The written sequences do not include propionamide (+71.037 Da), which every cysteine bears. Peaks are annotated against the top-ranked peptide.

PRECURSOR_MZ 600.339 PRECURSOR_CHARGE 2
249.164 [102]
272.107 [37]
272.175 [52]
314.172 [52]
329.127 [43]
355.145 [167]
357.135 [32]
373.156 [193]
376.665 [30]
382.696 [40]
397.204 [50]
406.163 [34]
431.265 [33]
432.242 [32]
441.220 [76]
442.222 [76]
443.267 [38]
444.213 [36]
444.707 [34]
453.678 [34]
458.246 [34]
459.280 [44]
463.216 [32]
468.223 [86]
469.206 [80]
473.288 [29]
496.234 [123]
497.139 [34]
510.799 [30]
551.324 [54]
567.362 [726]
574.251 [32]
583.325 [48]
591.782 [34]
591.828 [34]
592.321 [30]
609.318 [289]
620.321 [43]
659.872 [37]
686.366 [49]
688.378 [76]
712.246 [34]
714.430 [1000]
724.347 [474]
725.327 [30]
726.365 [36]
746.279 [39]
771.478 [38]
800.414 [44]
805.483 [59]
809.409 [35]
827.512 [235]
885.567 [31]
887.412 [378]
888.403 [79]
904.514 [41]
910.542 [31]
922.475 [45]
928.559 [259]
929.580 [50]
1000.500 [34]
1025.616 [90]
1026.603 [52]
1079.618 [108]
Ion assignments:
mz,ion
272.175,y2 +PR
567.362,y5 +PVV
714.430,y6 +F
827.512,y7 +I
928.559,y8 +T
1025.616,y9 +P
272.107,b2 +CP
373.156,b3 +T
910.542,y8-H2O
355.145,b3-H2O
468.223,b4-H2O
591.828,parent-NH3 2+
443.267,FPVV internal
Assignment: CPTIFPVVPR - 99%
Theoretical neutral mass: 1198.6533 Da
Explained intensity: 46%
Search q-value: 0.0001
Source protein: Long-chain-fatty-acid--CoA ligase 6 (ACSL6, Q9UKU0)
Taxon: Homo sapiens
Peptide ends: one end was not made by the enzyme
Order not shown by the fragments: P6-V8, P9-R10

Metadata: Organism of origin: Homo sapiens. Conditions of this sample: material: cerebral cortex; clinical group: Alzheimer disease; extract: sarkosyl-insoluble fraction. The sample was digested using trypsin. Instrument for these spectra: timsTOF Pro.